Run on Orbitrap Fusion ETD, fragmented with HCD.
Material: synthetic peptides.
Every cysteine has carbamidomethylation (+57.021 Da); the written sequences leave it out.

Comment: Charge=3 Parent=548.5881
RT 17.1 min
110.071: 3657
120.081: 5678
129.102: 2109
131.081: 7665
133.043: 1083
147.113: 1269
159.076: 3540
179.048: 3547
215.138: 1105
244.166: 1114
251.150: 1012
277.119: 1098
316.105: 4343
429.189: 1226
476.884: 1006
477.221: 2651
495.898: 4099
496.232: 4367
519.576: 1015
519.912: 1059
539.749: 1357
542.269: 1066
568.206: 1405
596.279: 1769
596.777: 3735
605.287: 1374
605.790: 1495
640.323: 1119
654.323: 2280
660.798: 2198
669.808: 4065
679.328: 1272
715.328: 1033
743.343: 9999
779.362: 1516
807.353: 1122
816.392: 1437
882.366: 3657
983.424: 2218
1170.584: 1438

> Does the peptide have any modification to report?
No, none.

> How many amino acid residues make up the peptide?
It has 13 residues.

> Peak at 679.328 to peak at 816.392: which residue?
Delta = 137.064; match: histidine (H) (residue mass 137.059).

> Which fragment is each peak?
179.048 -> y1, 316.105 -> y2, 429.189 -> y3, 542.269 -> y4, 679.328 -> y5, 816.392 -> y6, 605.287 -> y9^2, 669.808 -> y10^2, 743.343 -> y11^2, 495.898 -> y11^3, 519.576 -> y12^3, 159.076 -> b2, 596.777 -> y9-NH3^2, 660.798 -> y10-H2O^2, 131.081 -> a2, 251.150 -> HL internal, 277.119 -> FE internal, 110.071 -> H immonium, 120.081 -> F immonium, 133.043 -> C(cam) immonium, 496.232 -> y11^3 isotope, 519.912 -> y12^3 isotope, 605.790 -> y9^2 isotope

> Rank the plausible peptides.
SAFEQQHHHLLHC, 99%